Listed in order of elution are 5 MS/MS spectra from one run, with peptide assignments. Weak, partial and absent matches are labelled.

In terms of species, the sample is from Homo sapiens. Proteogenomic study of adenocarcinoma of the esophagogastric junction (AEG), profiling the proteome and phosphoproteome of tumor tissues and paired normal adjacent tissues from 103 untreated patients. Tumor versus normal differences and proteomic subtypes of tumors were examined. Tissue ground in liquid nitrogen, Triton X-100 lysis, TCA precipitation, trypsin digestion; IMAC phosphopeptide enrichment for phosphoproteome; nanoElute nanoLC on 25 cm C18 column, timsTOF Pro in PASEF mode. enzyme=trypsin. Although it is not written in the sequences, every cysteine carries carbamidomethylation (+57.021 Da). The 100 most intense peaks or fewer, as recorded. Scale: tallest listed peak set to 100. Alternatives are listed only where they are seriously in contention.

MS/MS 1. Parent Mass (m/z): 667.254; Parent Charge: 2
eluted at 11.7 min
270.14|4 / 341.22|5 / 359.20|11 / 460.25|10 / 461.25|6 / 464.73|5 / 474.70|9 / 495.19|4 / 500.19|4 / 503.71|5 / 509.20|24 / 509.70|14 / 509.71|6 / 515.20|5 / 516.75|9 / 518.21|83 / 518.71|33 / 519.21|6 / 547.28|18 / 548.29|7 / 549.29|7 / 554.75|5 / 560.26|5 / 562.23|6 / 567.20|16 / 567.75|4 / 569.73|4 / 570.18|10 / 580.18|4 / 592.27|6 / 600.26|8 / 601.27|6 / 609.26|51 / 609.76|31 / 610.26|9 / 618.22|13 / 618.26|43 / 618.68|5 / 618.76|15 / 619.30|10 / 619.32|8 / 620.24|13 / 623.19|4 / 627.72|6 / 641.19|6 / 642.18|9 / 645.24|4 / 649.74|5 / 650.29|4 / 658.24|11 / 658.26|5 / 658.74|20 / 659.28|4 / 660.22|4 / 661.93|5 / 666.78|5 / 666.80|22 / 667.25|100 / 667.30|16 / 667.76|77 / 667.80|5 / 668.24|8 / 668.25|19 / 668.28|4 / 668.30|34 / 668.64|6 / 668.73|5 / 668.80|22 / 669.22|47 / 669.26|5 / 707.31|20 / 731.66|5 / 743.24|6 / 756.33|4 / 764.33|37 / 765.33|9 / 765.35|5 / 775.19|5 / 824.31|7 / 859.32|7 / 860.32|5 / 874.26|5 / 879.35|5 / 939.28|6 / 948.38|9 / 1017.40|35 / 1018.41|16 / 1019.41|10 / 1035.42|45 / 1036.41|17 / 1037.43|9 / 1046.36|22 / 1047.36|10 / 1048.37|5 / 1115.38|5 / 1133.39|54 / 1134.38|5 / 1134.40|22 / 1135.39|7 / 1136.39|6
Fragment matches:
m/z 359.20: y3 +PSR
m/z 460.25: y4 +T
m/z 547.28: y5 +S
m/z 707.31: y6 +C
m/z 764.33: y7 +G
m/z 879.35: y8 +D
m/z 1046.36: y9 +S[Phospho]
m/z 1133.39: y10 +S
m/z 567.20: y10^2
m/z 570.18: b5
m/z 874.26: b8 +GCS
m/z 948.38: y9-H3PO4
m/z 474.70: y9-H3PO4^2
m/z 1035.42: y10-H3PO4
m/z 1115.38: y10-H2O
m/z 518.21: y10-H3PO4^2
m/z 567.75: y11-H3PO4^2
m/z 270.14: b3-H2O
m/z 618.26: prec-H3PO4^2
m/z 658.26: prec-H2O^2
m/z 658.74: prec-NH3^2
m/z 461.25: y4 13C
m/z 518.71: y10-H3PO4^2 13C
m/z 548.29: y5 13C
m/z 618.76: prec-H3PO4^2 13C
m/z 765.33: y7 13C
m/z 1036.41: y10-H3PO4 13C
m/z 1047.36: y9 13C
m/z 1048.37: y9 13C2
m/z 1134.40: y10 13C
Candidate sequences:
* TVSS[Phospho]DGCSTPSR	very high
Formula: C47H81N16O25PS; Intensity explained: 40%; Backbone bonds with an ion: 8 of 11; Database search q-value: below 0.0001; Neutral mass: 1332.493 Da

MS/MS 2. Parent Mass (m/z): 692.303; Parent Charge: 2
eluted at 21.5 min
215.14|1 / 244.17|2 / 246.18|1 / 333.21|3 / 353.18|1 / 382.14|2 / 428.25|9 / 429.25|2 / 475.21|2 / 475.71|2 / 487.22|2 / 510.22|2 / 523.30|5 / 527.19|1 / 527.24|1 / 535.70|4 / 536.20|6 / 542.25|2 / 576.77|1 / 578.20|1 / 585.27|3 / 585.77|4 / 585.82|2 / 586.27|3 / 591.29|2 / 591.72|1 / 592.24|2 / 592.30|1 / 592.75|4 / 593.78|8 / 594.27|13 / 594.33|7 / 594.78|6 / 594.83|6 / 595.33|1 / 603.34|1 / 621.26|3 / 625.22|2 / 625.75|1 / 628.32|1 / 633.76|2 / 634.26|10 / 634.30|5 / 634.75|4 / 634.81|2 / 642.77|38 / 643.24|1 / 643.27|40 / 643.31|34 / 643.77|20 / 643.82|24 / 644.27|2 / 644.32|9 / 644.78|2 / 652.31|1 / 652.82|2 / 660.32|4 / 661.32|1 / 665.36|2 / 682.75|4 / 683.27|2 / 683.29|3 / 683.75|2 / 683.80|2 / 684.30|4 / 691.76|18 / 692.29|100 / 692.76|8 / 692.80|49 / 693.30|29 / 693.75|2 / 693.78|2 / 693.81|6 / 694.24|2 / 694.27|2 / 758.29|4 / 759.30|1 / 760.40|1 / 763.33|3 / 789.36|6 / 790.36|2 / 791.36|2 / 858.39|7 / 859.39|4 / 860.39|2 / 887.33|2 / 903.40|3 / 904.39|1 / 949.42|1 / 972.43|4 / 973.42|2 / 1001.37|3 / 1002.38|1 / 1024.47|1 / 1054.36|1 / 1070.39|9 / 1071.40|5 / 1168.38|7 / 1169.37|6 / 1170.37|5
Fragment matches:
m/z 244.17: y2 +PK
m/z 428.25: y4 +PS
m/z 763.33: y7 +PAS[Phospho]
m/z 789.36: b7
m/z 665.36: y7-H3PO4
m/z 523.30: b5-H3PO4
m/z 858.39: b8-H3PO4
m/z 643.31: prec-H3PO4^2
m/z 683.29: prec-H2O^2
m/z 429.25: y4 13C
m/z 643.82: prec-H3PO4^2 13C
m/z 644.32: prec-H3PO4^2 13C2
m/z 790.36: b7 13C
m/z 791.36: b7 13C2
m/z 859.39: b8-H3PO4 13C
m/z 860.39: b8-H3PO4 13C2
Candidate sequences:
* RLPSS[Phospho]PAS[Phospho]PSPK	high
Formula: C53H92N16O23P2; Intensity explained: 18%; Backbone bonds with an ion: 4 of 11; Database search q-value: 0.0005; Neutral mass: 1382.591 Da

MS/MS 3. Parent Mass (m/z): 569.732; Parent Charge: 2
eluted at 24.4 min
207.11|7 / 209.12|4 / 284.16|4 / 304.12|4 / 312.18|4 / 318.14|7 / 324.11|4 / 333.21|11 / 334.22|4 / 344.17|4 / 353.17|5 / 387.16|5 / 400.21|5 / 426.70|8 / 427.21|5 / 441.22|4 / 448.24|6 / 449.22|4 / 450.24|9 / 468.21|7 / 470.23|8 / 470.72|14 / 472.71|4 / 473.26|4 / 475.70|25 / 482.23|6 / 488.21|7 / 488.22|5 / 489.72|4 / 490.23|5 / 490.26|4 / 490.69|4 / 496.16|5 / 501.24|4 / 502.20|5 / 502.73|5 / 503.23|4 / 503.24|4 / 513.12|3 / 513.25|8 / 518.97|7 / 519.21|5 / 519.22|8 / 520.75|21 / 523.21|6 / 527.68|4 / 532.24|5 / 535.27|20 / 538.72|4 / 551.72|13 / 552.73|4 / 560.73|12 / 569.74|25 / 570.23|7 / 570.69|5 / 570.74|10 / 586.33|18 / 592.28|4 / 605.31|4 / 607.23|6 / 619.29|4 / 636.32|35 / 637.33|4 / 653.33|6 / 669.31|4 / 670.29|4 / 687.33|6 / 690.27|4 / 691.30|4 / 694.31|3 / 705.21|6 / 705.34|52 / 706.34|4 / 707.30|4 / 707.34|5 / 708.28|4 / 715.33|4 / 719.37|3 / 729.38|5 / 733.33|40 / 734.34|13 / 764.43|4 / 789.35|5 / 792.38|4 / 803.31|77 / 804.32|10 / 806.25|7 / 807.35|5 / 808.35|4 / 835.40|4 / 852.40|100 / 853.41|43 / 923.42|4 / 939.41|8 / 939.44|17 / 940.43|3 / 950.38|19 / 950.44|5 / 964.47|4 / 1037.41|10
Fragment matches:
m/z 333.21: y3 +VSK
m/z 448.24: y4 +D
m/z 535.27: y5 +S
m/z 636.32: y6 +T
m/z 803.31: y7 +S[Phospho]
m/z 950.38: y8 +F
m/z 475.70: y8^2
m/z 1037.41: y9 +S
m/z 519.21: y9^2
m/z 806.25: b7
m/z 619.29: y6-NH3
m/z 705.34: y7-H3PO4
m/z 353.17: y7-H3PO4^2
m/z 852.40: y8-H3PO4
m/z 426.70: y8-H3PO4^2
m/z 939.44: y9-H3PO4
m/z 470.23: y9-H3PO4^2
m/z 318.14: b3-H2O
m/z 708.28: b7-H3PO4
m/z 807.35: b8-H3PO4
m/z 520.75: prec-H3PO4^2
m/z 560.73: prec-H2O^2
m/z 569.74: prec^2
m/z 334.22: y3 13C
m/z 570.23: prec^2 13C
m/z 637.33: y6 13C
m/z 706.34: y7-H3PO4 13C
m/z 804.32: y7 13C
m/z 808.35: b8-H3PO4 13C
m/z 853.41: y8-H3PO4 13C
Candidate sequences:
* TSFS[Phospho]TSDVSK	very high
Formula: C44H72N11O22P; Intensity explained: 58%; Backbone bonds with an ion: 7 of 9; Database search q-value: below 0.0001; Neutral mass: 1137.449 Da

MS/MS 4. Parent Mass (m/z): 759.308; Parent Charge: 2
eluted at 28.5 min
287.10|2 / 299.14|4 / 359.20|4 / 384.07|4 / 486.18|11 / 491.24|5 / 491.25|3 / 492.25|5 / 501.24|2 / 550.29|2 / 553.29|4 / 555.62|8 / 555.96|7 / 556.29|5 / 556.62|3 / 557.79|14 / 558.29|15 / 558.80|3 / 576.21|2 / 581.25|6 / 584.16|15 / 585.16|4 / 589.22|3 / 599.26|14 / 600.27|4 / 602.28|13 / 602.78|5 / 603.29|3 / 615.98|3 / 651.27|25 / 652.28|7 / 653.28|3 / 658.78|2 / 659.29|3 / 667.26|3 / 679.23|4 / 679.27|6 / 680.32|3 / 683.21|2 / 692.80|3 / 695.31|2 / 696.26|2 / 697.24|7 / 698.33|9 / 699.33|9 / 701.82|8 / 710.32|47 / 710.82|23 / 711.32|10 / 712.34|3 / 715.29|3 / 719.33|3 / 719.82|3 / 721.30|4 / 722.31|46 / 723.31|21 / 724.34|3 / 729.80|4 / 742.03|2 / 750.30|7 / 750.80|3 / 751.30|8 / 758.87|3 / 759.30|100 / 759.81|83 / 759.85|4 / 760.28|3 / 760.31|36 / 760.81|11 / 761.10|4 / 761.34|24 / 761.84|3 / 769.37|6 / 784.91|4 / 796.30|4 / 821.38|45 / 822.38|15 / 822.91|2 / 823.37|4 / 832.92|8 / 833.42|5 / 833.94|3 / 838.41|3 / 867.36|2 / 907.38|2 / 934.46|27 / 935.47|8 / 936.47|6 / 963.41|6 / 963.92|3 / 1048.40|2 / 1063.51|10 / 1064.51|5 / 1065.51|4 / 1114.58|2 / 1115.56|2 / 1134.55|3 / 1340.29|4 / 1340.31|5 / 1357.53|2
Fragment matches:
m/z 491.25: y4
m/z 651.27: y5 +C
m/z 722.31: y6 +A
m/z 821.38: y7 +V
m/z 934.46: y8 +L
m/z 1063.51: y9 +E
m/z 1134.55: y10 +A
m/z 384.07: b3 +SES[Phospho]
m/z 584.16: b5 +AE
m/z 697.24: b6 +L
m/z 796.30: b7 +V
m/z 867.36: b8 +A
m/z 602.28: y11-H3PO4^2
m/z 486.18: b5-H3PO4
m/z 599.26: b6-H3PO4
m/z 679.23: b6-H2O
m/z 698.33: b7-H3PO4
m/z 769.37: b8-H3PO4
m/z 710.32: prec-H3PO4^2
m/z 750.30: prec-H2O^2
m/z 585.16: b5 13C
m/z 602.78: y11-H3PO4^2 13C
m/z 603.29: y11-H3PO4^2 13C2
m/z 652.28: y5 13C
m/z 653.28: y5 13C2
m/z 699.33: b7-H3PO4 13C
m/z 710.82: prec-H3PO4^2 13C
m/z 711.32: prec-H3PO4^2 13C2
m/z 723.31: y6 13C
m/z 750.80: prec-H2O^2 13C
m/z 822.38: y7 13C
m/z 935.47: y8 13C
m/z 936.47: y8 13C2
m/z 1064.51: y9 13C
m/z 1065.51: y9 13C2
Candidate sequences:
* SES[Phospho]AELVACTQDK	moderate
* S[Phospho]ESAELVACTQDK	very low
Neutral mass: 1516.601 Da

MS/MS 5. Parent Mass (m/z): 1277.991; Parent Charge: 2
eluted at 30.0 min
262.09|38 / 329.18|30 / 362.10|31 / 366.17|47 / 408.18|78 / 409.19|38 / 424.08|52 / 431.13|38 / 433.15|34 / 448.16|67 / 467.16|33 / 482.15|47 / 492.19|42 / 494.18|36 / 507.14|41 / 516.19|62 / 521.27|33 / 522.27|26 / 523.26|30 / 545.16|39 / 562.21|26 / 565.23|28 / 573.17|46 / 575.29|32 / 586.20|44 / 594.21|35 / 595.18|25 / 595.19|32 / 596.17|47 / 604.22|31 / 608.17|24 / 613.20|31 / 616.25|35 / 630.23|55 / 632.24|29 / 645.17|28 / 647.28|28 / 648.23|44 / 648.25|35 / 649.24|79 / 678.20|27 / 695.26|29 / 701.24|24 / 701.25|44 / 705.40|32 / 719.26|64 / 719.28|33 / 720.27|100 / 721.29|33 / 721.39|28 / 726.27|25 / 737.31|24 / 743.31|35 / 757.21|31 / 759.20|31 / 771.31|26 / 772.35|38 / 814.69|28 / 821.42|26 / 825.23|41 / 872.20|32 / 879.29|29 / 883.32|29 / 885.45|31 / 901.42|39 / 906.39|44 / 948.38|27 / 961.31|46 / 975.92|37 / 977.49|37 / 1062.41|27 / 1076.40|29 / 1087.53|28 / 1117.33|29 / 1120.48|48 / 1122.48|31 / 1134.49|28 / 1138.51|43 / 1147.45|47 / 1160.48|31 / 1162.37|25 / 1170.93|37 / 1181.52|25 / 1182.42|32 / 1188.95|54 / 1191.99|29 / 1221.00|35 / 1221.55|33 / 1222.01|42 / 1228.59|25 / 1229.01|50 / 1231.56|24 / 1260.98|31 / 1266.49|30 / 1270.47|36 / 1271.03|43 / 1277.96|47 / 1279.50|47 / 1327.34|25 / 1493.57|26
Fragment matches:
m/z 521.27: y4
m/z 721.39: y6 +SL
m/z 1221.00: y22^2
m/z 648.25: b7
m/z 719.28: b8 +A
m/z 879.29: b9 +C
m/z 431.13: b5-H2O
m/z 630.23: b7-H2O
m/z 1229.01: prec-H3PO4^2
Candidate sequences:
* GGSCSQAACSNSAQGS[Phospho]DESLITCK	low
* GGSCSQAACSNS[Phospho]AQGSDESLITCK	very low
* GGSCSQAACSNSAQGSDES[Phospho]LITCK	very low
Neutral mass: 2553.967 Da